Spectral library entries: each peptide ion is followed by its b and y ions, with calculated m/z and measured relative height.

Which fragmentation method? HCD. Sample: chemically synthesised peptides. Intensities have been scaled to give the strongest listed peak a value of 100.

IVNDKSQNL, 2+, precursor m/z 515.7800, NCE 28
```
mz 132.10 | h 4 | ann y1
mz 213.16 | h 37 | ann b2
mz 246.14 | h 6 | ann y2
mz 327.20 | h 2 | ann b3
mz 442.23 | h 9 | ann b4
mz 459.24 | h 3 | ann y8 2+
mz 589.33 | h 5 | ann y5
mz 704.36 | h 10 | ann y6
mz 785.42 | h 5 | ann b7
mz 818.40 | h 100 | ann y7
mz 899.46 | h 5 | ann b8
mz 917.47 | h 23 | ann y8
```

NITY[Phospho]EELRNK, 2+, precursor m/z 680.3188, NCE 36
```
mz 147.11 | h 7 | ann y1
mz 228.13 | h 33 | ann b2
mz 261.16 | h 10 | ann y2
mz 329.18 | h 9 | ann b3
mz 417.26 | h 23 | ann y3
mz 516.23 | h 9 | ann y7 2+
mz 530.34 | h 35 | ann y4
mz 566.76 | h 43 | ann y8 2+
mz 623.30 | h 8 | ann y9 2+
mz 659.38 | h 27 | ann y5
mz 788.43 | h 45 | ann y6
mz 1031.46 | h 40 | ann y7
mz 1099.48 | h 5 | ann b8
mz 1132.50 | h 100 | ann y8
mz 1213.52 | h 1 | ann b9
```

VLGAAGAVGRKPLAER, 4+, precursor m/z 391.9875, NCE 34
```
mz 175.12 | h 23 | ann y1
mz 213.16 | h 7 | ann b2
mz 270.18 | h 1 | ann b3
mz 293.17 | h 3 | ann y5 2+
mz 304.16 | h 1 | ann y2
mz 342.55 | h 2 | ann y9 3+
mz 366.22 | h 2 | ann y10 3+
mz 375.20 | h 6 | ann y3
mz 385.23 | h 4 | ann y11 3+
mz 408.91 | h 5 | ann y12 3+
mz 463.78 | h 23 | ann y8 2+
mz 464.28 | h 13 | ann b15 3+
mz 488.28 | h 4 | ann y4
mz 513.31 | h 29 | ann y9 2+
mz 540.31 | h 3 | ann b7
mz 548.83 | h 23 | ann y10 2+
mz 577.34 | h 100 | ann y11 2+
mz 585.34 | h 17 | ann y5
mz 612.86 | h 81 | ann y12 2+
mz 648.38 | h 11 | ann y13 2+
mz 676.89 | h 38 | ann y14 2+
mz 713.43 | h 8 | ann y6
mz 852.51 | h 2 | ann b10
```

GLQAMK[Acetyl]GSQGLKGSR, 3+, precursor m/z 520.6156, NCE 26
```
mz 171.11 | h 11 | ann b2
mz 299.17 | h 13 | ann b3
mz 309.19 | h 1 | ann y6 2+
mz 319.17 | h 4 | ann y3
mz 370.21 | h 6 | ann b4
mz 416.74 | h 3 | ann y8 2+
mz 445.25 | h 34 | ann y9 2+
mz 447.27 | h 2 | ann y4
mz 501.25 | h 2 | ann b5
mz 530.30 | h 42 | ann y10 2+
mz 595.82 | h 49 | ann y11 2+
mz 617.37 | h 2 | ann y6
mz 631.34 | h 100 | ann y12 2+
mz 671.35 | h 2 | ann b6
mz 695.37 | h 39 | ann y13 2+
mz 745.43 | h 2 | ann y7
mz 889.48 | h 7 | ann y9
mz 1059.59 | h 2 | ann y10
```

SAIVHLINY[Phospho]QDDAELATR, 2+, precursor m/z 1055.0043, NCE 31
```
mz 159.08 | h 3 | ann b2
mz 175.12 | h 13 | ann y1
mz 272.16 | h 46 | ann b3
mz 276.17 | h 8 | ann y2
mz 347.20 | h 14 | ann y3
mz 371.23 | h 12 | ann b4
mz 460.29 | h 20 | ann y4
mz 508.29 | h 76 | ann b5
mz 589.33 | h 7 | ann y5
mz 621.37 | h 82 | ann b6
mz 660.37 | h 39 | ann y6
mz 734.46 | h 29 | ann b7
mz 775.39 | h 25 | ann y7
mz 848.50 | h 9 | ann b8
mz 869.89 | h 100 | ann y14 2+
mz 890.42 | h 10 | ann y8
mz 919.43 | h 32 | ann y15 2+
mz 975.97 | h 10 | ann y16 2+
mz 1018.48 | h 15 | ann y9
mz 1091.53 | h 9 | ann b9
mz 1261.51 | h 19 | ann y10
mz 1375.55 | h 61 | ann y11
mz 1449.64 | h 7 | ann b12
mz 1488.64 | h 53 | ann y12
mz 1601.72 | h 32 | ann y13
mz 1738.78 | h 10 | ann y14
```

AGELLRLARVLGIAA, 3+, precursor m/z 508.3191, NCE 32
```
mz 129.07 | h 3 | ann b2
mz 161.09 | h 26 | ann y2
mz 258.11 | h 2 | ann b3
mz 490.80 | h 3 | ann b9 2+
mz 576.88 | h 4 | ann y11 2+
mz 596.88 | h 1 | ann b11 2+
mz 625.39 | h 69 | ann b12 2+
mz 633.42 | h 11 | ann y12 2+
mz 681.93 | h 100 | ann b13 2+
mz 697.95 | h 11 | ann y13 2+
mz 717.45 | h 65 | ann b14 2+
mz 726.46 | h 20 | ann y14 2+
```

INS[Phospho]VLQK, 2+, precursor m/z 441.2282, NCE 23
```
mz 147.11 | h 43 | ann y1
mz 228.13 | h 27 | ann b2
mz 244.17 | h 9 | ann y4 2+
mz 275.17 | h 17 | ann y2
mz 384.69 | h 9 | ann y6 2+
mz 388.26 | h 17 | ann y3
mz 395.13 | h 5 | ann b3
mz 487.32 | h 9 | ann y4
mz 494.20 | h 3 | ann b4
mz 607.29 | h 4 | ann b5
mz 654.32 | h 46 | ann y5
mz 735.34 | h 5 | ann b6
mz 768.37 | h 100 | ann y6
```

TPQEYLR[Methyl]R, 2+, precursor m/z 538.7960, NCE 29
```
mz 175.12 | h 72 | ann y1
mz 199.11 | h 8 | ann b2
mz 311.20 | h 6 | ann y4 2+
mz 439.75 | h 40 | ann y6 2+
mz 456.21 | h 9 | ann b4
mz 488.27 | h 100 | ann y7 2+
mz 621.38 | h 10 | ann y4
mz 750.43 | h 8 | ann y5
mz 878.48 | h 7 | ann y6
mz 902.47 | h 44 | ann b7
```

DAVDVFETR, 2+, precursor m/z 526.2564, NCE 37
```
mz 175.12 | h 17 | ann y1
mz 187.07 | h 48 | ann b2
mz 276.17 | h 29 | ann y2
mz 286.14 | h 9 | ann b3
mz 401.17 | h 8 | ann b4
mz 405.21 | h 10 | ann y3
mz 552.28 | h 47 | ann y4
mz 651.35 | h 51 | ann y5
mz 766.37 | h 100 | ann y6
mz 865.44 | h 22 | ann y7
```

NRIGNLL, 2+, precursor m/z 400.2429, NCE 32
```
mz 132.10 | h 25 | ann y1
mz 245.19 | h 4 | ann y2
mz 271.15 | h 13 | ann b2
mz 334.70 | h 1 | ann b6 2+
mz 384.24 | h 5 | ann b3
mz 441.26 | h 9 | ann b4
mz 555.30 | h 100 | ann b5
mz 668.38 | h 18 | ann b6
```

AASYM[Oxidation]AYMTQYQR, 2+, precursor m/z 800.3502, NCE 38
```
mz 143.08 | h 26 | ann b2
mz 175.12 | h 42 | ann y1
mz 230.11 | h 36 | ann b3
mz 303.18 | h 16 | ann y2
mz 393.18 | h 7 | ann b4
mz 466.24 | h 24 | ann y3
mz 540.21 | h 2 | ann b5
mz 594.30 | h 22 | ann y4
mz 695.35 | h 56 | ann y5
mz 826.39 | h 82 | ann y6
mz 989.45 | h 77 | ann y7
mz 1060.49 | h 100 | ann y8
mz 1207.52 | h 7 | ann y9
```

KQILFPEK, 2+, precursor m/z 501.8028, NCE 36
```
mz 147.11 | h 22 | ann y1
mz 257.16 | h 6 | ann b2
mz 276.16 | h 11 | ann y2
mz 370.24 | h 7 | ann b3
mz 373.21 | h 100 | ann y3
mz 428.75 | h 2 | ann b7 2+
mz 483.33 | h 6 | ann b4
mz 520.28 | h 26 | ann y4
mz 630.40 | h 17 | ann b5
mz 633.36 | h 9 | ann y5
mz 746.44 | h 14 | ann y6
mz 856.49 | h 4 | ann b7
mz 874.50 | h 6 | ann y7
```

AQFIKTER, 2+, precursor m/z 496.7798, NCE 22
```
mz 175.12 | h 14 | ann y1
mz 200.10 | h 71 | ann b2
mz 347.17 | h 43 | ann b3
mz 397.23 | h 86 | ann y6 2+
mz 405.21 | h 29 | ann y3
mz 461.26 | h 29 | ann y7 2+
mz 533.30 | h 43 | ann y4
mz 646.39 | h 43 | ann y5
mz 793.46 | h 100 | ann y6
```